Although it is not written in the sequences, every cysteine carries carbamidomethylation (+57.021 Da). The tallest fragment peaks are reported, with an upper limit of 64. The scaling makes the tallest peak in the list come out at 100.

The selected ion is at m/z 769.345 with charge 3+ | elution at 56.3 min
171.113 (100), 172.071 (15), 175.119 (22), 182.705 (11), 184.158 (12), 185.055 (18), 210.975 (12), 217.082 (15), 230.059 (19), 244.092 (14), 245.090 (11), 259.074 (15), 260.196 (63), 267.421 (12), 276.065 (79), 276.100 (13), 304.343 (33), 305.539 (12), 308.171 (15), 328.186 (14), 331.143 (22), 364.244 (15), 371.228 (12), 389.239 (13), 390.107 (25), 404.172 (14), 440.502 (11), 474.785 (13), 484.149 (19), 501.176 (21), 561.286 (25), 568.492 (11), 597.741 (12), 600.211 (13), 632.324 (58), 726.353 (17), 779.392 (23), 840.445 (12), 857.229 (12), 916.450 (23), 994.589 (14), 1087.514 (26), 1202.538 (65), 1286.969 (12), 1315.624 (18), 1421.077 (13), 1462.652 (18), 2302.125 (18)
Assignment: AVCDNGVQM[Oxidation]IDNGHFAGDEIK
Chance of being right: 99%
Modified residues: oxidation on M9
Precursor neutral mass: 2305.013 Da
Peak identities: b2 (171.113); int. NG (172.071); int. AGD (244.092); y2 (260.196); int. CD (276.065); int. QM[Oxidation] (276.100); b3 (331.143); y3-H2O (371.228); y3 (389.239); int. CDN (390.107); y5 (561.286); b6-NH3 (600.211); y6 (632.324); y7 (779.392); y8 (916.450); y10 (1087.514); y11 (1202.538); y12 (1315.624); y13 (1462.652)

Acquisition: Peptides were generated by digestion with trypsin. MS instrument: Q Exactive.